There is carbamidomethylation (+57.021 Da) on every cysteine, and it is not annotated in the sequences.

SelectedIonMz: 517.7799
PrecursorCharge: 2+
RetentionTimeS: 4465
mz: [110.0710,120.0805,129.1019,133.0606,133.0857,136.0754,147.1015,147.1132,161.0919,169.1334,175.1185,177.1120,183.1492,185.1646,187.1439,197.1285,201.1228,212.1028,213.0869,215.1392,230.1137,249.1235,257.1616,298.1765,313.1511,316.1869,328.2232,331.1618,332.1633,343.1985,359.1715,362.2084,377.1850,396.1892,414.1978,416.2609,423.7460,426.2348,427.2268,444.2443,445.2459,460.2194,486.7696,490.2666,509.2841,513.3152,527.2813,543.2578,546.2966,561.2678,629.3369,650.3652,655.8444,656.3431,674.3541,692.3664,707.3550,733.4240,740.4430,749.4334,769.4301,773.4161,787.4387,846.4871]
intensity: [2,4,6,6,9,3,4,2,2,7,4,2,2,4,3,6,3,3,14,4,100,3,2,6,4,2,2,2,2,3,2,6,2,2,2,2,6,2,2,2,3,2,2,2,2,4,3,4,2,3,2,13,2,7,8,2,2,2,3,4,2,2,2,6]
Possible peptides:
  FTQTTLIPN, 99%
Modified residues: none
Molecular formula: C47H75N11O15
Calculated mass: 1033.5444 Da
Precursor mass error: +0.8 ppm
Explained intensity: 57%
Cleavages seen: 5 of 8
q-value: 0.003
Protein's organism: Mycobacterium tuberculosis
Order not fixed by the main ion series: F1-T2, T4-L6
Interpreted peaks:
m/z 230.1137: y2
m/z 213.0869: y2-17
m/z 674.3541: b6-18
m/z 133.0606: y1
m/z 298.1765: int(TTL-18)
m/z 197.1285: int(TL-18)
m/z 313.1511: int(TQT-18)
m/z 120.0805: imm F
m/z 215.1392: int(TL)
m/z 561.2678: b5-18
m/z 343.1985: y3
m/z 212.1028: y2-18
m/z 187.1439: int(TL-28)
m/z 249.1235: b2
m/z 359.1715: b3-18
m/z 316.1869: int(TTL)
m/z 692.3664: b6
m/z 328.2232: int(TLI)
m/z 377.1850: b3
m/z 787.4387: b7-18
m/z 460.2194: b4-18
m/z 444.2443: int(QTTL)
m/z 331.1618: int(TQT)

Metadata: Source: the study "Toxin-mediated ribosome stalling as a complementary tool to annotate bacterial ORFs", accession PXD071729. Sample: Mycobacterium tuberculosis H37Rv. Proteins were subjected to digestion with trypsin. Source instrument: Orbitrap Eclipse.